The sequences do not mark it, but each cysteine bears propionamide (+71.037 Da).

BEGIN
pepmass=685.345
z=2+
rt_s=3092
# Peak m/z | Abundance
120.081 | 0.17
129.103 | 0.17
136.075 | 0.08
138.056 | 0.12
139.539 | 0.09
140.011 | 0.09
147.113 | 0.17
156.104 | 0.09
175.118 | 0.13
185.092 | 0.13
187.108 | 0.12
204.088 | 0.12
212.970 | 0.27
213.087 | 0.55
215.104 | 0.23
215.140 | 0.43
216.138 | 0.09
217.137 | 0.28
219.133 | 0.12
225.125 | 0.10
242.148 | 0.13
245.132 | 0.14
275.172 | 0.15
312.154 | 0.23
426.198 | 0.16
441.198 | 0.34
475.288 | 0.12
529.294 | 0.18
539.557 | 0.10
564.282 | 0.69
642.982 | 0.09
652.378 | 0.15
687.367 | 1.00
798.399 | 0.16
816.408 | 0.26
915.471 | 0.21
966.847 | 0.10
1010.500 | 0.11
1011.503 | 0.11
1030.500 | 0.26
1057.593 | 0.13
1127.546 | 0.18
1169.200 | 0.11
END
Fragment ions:
147.113,y1 +K
275.172,y2 +Q
475.288,y4 +SL
687.367,y6 +PD
816.408,y7 +E
915.471,y8 +V
1030.500,y9 +D
1127.546,y10 +P
564.282,y10 2+
129.103,y1-H2O
798.399,y7-H2O
225.125,b2-H2O
215.140,a2
185.092,internal-PD-CO
187.108,internal-DV-CO
213.087,internal-PD
215.104,internal-DV
242.148,internal-LQ
312.154,internal-PDV
441.198,internal-PDVE
What it could be: {"ELPDVEPDSLQK": "99%"}
Calculated mass: 1368.6773 Da
Matched intensity: 65%
Bonds covered: 8 of 11
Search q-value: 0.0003
Organism: Bos taurus
Measured neutral mass: 1368.675 Da
Residues whose order the peaks leave open: E1-L2, P7-D8, S9-L10

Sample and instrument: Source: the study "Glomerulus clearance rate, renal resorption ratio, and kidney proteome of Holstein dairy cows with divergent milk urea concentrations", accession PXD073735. Sample origin: Bos taurus. Recorded for this sample: strain: German Holstein; material: kidney cortex and medulla; medium: total mixed ration, 15% crude protein. Proteolysis: trypsin. Acquired on Q Exactive HF.